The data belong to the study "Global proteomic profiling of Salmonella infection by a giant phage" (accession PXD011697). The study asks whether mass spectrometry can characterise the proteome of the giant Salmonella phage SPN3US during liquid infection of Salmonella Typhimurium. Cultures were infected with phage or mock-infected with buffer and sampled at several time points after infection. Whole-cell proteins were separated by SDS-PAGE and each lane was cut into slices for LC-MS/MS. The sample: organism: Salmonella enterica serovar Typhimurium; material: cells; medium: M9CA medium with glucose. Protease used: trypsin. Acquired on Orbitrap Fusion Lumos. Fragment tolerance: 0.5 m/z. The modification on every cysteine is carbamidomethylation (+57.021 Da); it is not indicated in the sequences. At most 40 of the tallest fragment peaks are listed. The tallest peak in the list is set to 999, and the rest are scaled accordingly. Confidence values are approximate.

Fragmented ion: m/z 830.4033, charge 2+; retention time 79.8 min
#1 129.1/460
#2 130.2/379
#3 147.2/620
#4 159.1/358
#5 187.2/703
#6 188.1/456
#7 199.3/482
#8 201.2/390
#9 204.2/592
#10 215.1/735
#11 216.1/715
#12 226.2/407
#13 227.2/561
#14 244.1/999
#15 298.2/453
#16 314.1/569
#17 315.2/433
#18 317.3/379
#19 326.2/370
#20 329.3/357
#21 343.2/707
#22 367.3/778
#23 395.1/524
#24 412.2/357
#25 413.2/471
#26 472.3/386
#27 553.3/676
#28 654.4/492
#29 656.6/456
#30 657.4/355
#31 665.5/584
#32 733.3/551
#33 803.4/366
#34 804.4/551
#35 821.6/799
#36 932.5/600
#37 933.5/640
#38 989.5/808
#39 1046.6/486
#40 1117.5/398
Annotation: 129.1 is y1-H2O, 147.2 is y1, 159.1 is Imm-W, 204.2 is y2, 227.2 is b2-NH3, 244.1 is b2, 343.2 is b3, 367.3 is y3, 412.2 is b4-H2O, 413.2 is b4-NH3, 553.3 is y4, 654.4 is y5, 821.6 is prec-H2O(2+), 989.5 is y8, 1117.5 is y9
Assignment: QDVSLQSTFTWYGK
Certainty: 99%
Competing matches: none
Chemical formula: C76H110N18O24
Monoisotopic mass: 1658.7940 Da
Share of listed intensity explained: 42%
Cleavages seen: 9 of 13
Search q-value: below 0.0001
Measured neutral mass: 1658.792 Da
Stretches of unproven order: Q1-D2, S4-L5, S7-F9